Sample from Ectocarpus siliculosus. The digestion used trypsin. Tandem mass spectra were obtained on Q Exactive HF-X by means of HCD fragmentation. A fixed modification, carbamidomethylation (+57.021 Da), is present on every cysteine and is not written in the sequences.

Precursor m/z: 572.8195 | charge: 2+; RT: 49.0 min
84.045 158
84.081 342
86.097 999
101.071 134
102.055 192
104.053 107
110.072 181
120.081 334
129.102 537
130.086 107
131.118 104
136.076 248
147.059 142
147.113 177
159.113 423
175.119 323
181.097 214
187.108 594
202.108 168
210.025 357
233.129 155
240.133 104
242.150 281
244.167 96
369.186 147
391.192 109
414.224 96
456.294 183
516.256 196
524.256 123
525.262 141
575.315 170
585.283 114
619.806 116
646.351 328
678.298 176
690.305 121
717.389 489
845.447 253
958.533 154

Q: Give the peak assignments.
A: imm. L/I (86.097), b2 (187.108), y7 (717.389), a2 (159.113), y6 (646.351), y8 (845.447), y5 (575.315), imm. Q-NH3 (84.045), y9 (958.533), imm. Q (101.071), y3 (391.192), y8-H2O++ (414.224)

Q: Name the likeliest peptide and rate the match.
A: SVLQAAALTRD (near certain)

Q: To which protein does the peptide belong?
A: Apyrase family protein (Esi_0055_0091, D7G4A7), residues 104 to 114.

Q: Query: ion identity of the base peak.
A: The ion observed at m/z 86.097 is imm. L/I. It represents the immonium ion of leucine or isoleucine.